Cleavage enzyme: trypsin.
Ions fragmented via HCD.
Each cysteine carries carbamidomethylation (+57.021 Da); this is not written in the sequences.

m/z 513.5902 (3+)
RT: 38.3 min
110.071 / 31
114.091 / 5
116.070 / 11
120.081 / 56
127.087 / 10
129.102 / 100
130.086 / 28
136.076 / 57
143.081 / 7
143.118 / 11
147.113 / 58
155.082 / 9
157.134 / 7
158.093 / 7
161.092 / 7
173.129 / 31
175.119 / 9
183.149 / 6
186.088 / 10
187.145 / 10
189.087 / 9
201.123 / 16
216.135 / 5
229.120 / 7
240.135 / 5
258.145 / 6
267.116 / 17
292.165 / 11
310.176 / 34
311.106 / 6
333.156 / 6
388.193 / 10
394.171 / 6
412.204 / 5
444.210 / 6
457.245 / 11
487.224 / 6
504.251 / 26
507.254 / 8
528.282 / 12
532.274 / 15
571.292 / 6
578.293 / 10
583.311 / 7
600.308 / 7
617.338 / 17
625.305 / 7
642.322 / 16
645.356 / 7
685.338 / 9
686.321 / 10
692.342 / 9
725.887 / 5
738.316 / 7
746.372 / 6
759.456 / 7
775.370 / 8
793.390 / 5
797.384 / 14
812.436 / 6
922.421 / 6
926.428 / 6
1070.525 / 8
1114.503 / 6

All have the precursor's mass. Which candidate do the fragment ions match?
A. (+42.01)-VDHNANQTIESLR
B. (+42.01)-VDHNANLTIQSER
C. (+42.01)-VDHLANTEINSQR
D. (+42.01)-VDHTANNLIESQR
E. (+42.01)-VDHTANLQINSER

Option C.

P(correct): 99%
Annotation:
110.071: H immonium
114.091: a1
158.093: y1-NH3
175.119: y1
229.120: a2
388.193: b7-H2O++
394.171: b3
444.210: int(EINS)
487.224: y4-NH3
504.251: y4
507.254: b4
578.293: b5
600.308: y5-NH3
617.338: y5
692.342: b6
746.372: y6
775.370: b7-H2O
793.390: b7
922.421: b8